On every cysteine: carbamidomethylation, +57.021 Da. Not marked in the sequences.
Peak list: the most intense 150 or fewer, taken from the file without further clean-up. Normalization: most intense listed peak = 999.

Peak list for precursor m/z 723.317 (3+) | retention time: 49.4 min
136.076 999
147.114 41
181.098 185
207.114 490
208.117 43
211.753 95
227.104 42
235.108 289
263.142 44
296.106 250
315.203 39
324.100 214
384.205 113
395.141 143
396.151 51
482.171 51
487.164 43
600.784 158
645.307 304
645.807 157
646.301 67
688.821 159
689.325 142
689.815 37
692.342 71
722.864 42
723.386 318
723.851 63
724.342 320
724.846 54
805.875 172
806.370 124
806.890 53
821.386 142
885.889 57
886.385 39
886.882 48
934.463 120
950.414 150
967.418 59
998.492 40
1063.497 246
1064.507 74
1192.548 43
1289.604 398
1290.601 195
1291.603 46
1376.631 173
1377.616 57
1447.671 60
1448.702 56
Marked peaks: 136.076 -> Y immonium; 147.114 -> y1; 207.114 -> a2; 208.117 -> a2 13C; 227.104 -> internal-PE; 235.108 -> b2; 296.106 -> internal-YC-28; 324.100 -> internal-YC; 395.141 -> internal-CYA; 482.171 -> internal-CYAS; 487.164 -> internal-YYC; 645.307 -> y10(2+); 645.807 -> y10(2+) 13C; 688.821 -> y11(2+); 689.325 -> y11(2+) 13C; 692.342 -> y5; 805.875 -> y13(2+); 806.370 -> y13(2+) 13C; 821.386 -> y6; 885.889 -> y14(2+); 886.385 -> y14(2+) 13C; 886.882 -> y14(2+) 13C2; 934.463 -> y7; 967.418 -> y15(2+); 1063.497 -> y8; 1064.507 -> y8 13C; 1192.548 -> y9; 1289.604 -> y10; 1290.601 -> y10 13C; 1291.603 -> y10 13C2; 1376.631 -> y11; 1447.671 -> y12
Match: AYYCYASPEELEEMREK
Reliability: 99%
PTMs: only the fixed ones | Molecular formula: C94H138N22O33S2 | Theoretical neutral mass: 2166.9238 Da | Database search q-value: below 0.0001 | From protein: Glutamate--tRNA ligase 2 (gltX2, Q57CZ2) | Species: Brucella abortus | Neutral mass: 2166.929 Da

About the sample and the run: This one is from Brucella abortus. Experimental condition: strain: 104-M; material: cells. Cleavage enzyme: trypsin. The instrument was Q Exactive.